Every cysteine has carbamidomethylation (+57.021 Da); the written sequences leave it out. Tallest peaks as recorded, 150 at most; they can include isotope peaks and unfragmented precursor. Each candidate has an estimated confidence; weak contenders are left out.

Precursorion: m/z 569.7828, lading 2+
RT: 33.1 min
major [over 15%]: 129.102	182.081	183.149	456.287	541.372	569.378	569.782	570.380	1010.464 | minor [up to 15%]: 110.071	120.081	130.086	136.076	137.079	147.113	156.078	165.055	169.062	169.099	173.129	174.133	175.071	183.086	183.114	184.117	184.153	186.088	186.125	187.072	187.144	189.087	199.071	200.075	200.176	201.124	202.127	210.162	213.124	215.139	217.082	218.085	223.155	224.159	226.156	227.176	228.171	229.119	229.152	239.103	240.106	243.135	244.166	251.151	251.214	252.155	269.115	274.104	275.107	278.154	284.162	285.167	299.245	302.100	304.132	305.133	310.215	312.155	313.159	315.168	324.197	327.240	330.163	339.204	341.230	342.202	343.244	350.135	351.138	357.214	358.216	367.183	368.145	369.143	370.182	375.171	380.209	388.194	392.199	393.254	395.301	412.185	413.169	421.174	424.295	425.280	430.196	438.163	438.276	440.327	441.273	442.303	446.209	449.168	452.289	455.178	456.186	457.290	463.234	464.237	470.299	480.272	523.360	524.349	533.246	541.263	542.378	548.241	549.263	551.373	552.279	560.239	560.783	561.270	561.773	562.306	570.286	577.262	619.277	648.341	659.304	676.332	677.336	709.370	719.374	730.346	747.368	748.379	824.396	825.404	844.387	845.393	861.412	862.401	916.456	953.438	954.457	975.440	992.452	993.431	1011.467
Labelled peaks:
147.113 y1 +K
278.154 y2 +M
392.199 y3 +N
463.234 y4 +A
562.306 y5 +V
709.370 y6 +F
824.396 y7 +D
953.438 y8 +E
1010.464 y9 +G
186.125 b2 +KG
315.168 b3 +E
430.196 b4 +D
577.262 b5 +F
676.332 b6 +V
747.368 b7 +A
861.412 b8 +N
992.452 b9 +M
129.102 y1-H2O
130.086 y1-NH3
375.171 y3-NH3
446.209 y4-NH3
993.431 y9-NH3
169.099 b2-NH3
412.185 b4-H2O
413.169 b4-NH3
560.239 b5-NH3
659.304 b6-NH3
730.346 b7-NH3
844.387 b8-NH3
648.341 a6
719.374 a7
560.783 precursor-H2O^2
561.270 precursor-NH3^2
569.782 precursor^2
302.100 int(GED)
449.168 int(GEDF)
120.081 Imm-F
464.237 y4 isotope
561.773 precursor-NH3^2 isotope
570.286 precursor^2 isotope
677.336 b6 isotope
825.404 y7 isotope
845.393 b8-NH3 isotope
1011.467 y9 isotope
Match: KGEDFVANMK
Estimated probability: 99%
Mods: none; Chemical formula: C49H79N13O16S; Calculated mass: 1137.5488 Da; Mass error: +1.9 ppm; Explained intensity: 28%; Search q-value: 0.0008; From protein: Malate dehydrogenase (mdh2, Q7T334); Observed mass: 1137.551 Da

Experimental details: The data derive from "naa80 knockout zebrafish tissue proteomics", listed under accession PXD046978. Sample from Danio rerio. Tissue lysis in NP-40 buffer, reduction/alkylation, protein aggregation capture on magnetic beads, trypsin/LysC digestion, C18 desalting; nanoLC 50 cm C18, 195 min gradient, Orbitrap Exploris 480 DDA Top15 HCD. The sample: material: gut; genotype: wild type. The peptides come from proteins digested with trypsin. Precursors were fragmented using HCD; instrument: Orbitrap Exploris 480.